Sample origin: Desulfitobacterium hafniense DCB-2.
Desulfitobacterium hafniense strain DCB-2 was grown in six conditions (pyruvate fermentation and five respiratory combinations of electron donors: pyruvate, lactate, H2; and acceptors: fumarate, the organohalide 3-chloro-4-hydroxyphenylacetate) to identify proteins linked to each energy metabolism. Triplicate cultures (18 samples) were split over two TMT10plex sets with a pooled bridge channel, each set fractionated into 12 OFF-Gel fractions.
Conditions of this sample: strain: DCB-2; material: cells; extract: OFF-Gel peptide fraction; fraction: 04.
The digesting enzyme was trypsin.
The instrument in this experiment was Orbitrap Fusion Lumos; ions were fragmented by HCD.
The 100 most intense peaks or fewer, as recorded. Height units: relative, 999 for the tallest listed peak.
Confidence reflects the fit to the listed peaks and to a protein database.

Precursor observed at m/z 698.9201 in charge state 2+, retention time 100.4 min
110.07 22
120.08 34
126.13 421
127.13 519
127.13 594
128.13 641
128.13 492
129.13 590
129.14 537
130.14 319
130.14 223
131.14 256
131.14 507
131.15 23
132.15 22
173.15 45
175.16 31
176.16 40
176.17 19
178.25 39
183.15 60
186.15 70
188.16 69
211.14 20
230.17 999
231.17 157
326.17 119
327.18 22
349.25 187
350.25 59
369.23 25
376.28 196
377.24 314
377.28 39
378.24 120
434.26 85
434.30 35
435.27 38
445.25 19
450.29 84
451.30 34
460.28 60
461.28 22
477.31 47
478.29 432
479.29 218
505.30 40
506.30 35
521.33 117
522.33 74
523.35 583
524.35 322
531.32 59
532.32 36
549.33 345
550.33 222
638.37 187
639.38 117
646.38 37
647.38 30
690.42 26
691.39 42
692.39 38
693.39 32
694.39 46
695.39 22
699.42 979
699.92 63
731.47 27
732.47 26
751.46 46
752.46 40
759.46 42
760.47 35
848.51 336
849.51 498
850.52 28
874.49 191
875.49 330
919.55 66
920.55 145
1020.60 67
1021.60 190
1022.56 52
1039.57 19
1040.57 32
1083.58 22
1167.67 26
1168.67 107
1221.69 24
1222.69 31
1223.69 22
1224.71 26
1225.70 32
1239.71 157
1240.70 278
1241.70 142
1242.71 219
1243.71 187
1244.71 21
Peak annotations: 376.28 y1+, 523.35 y2+, 638.37 y3+, 751.46 y4+, 848.51 y5+, 919.55 y6+, 460.28 y6++, 1020.60 y7+, 377.24 b1+, 478.29 b2+, 549.33 b3+, 646.38 b4+, 759.46 b5+, 874.49 b6+, 531.32 b3-H2O+, 349.25 a1+, 450.29 a2+, 521.33 a3+, 731.47 a5+, 183.15 int. PI-CO, 211.14 int. PI, 326.17 int. PID, 120.08 immonium F, 230.17 intact tag, 126.13 reporter, 127.13 reporter, 127.13 reporter, 128.13 reporter, 128.13 reporter, 129.13 reporter, 129.14 reporter, 130.14 reporter, 130.14 reporter, 131.14 reporter, 131.14 reporter, 131.15 reporter, 132.15 reporter isotope, 231.17 intact tag isotope, 327.18 int. PID isotope, 350.25 a1+ isotope, 377.28 y1+ isotope, 378.24 b1+ isotope, 451.30 a2+ isotope, 479.29 b2+ isotope, 522.33 a3+ isotope, 524.35 y2+ isotope, 532.32 b3-H2O+ isotope, 550.33 b3+ isotope, 639.38 y3+ isotope, 647.38 b4+ isotope, 732.47 a5+ isotope, 752.46 y4+ isotope, 760.47 b5+ isotope
Interpretation: (tmt)-FTAPIDFK(tmt) 99%
PTMs: a TMT 6/10/11-plex tag on the N-terminus and a TMT 6/10/11-plex tag on K8
Calculated monoisotopic mass: 1395.8168 Da
Bonds covered: 7 of 7
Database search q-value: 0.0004
From protein: Carboxyl-terminal protease (Dhaf_4427, B8FVN0)
Precursor neutral mass: 1395.826 Da
Residues the ladder does not order: none